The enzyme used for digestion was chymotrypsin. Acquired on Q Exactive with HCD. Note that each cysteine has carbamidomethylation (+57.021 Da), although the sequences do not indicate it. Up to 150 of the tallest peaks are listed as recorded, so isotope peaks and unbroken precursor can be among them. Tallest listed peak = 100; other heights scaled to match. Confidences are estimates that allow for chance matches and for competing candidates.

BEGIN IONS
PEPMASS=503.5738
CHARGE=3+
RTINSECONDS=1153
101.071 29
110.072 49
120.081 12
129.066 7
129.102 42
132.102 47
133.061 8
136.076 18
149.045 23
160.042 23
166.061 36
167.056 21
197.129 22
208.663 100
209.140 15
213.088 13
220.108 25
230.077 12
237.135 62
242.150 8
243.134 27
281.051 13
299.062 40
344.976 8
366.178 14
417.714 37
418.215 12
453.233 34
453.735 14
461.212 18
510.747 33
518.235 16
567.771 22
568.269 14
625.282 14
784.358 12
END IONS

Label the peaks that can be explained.
132.10 y1+ +L, 237.14 b2+ +VH, 366.18 b3+ +E, 417.71 b8++, 453.23 b9++ +A, 510.75 b10++ +D, 567.77 b11++ +N, 625.28 b12++ +D, 242.15 y2-H2O+, 243.13 y2-NH3+, 209.14 a2+, 129.07 AG internal, 230.08 DN internal, 101.07 immonium Q, 110.07 immonium H, 418.22 b8++ 13C, 453.74 b9++ 13C, 568.27 b11++ 13C

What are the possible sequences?
- VHERPAGSADNDQL | 99%

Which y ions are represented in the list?
y1.

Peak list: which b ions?
b2, b3, b8, b9, b10, b11 and b12.